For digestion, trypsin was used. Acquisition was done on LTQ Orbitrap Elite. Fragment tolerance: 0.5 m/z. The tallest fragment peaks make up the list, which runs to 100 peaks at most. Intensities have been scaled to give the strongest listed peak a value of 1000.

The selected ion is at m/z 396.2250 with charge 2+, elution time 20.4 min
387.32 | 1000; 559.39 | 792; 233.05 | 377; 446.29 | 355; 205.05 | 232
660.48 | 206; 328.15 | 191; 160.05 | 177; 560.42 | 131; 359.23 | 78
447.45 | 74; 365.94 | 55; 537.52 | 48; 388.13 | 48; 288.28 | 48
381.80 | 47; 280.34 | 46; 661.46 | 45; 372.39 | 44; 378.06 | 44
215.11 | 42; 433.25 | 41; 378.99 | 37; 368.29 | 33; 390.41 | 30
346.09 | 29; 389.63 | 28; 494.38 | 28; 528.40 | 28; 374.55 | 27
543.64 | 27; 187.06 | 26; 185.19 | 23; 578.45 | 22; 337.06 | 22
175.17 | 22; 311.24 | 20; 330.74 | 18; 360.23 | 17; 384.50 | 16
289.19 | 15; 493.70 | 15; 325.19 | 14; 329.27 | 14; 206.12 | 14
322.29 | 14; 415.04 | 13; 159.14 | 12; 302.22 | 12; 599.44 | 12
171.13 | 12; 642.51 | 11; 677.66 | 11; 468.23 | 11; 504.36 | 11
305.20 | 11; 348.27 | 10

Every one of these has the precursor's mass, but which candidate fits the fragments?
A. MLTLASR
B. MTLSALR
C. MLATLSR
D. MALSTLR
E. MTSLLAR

MTLSALR, labeled B. Matched ions (b and y): 5 for A, 12 for B, 3 for C, 6 for D and 8 for E.

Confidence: very strong
Peak identities:
  175.17 y1
  205.05 a2
  215.11 b2-H2O
  233.05 b2
  280.34 y5^2+
  288.28 y2
  328.15 b3-H2O
  359.23 y3
  360.23 y3 isotope
  387.32 precursor-H2O^2+
  433.25 b4
  446.29 y4
  447.45 y4 isotope
  559.39 y5
  560.42 y5 isotope
  660.48 y6
  661.46 y6 isotope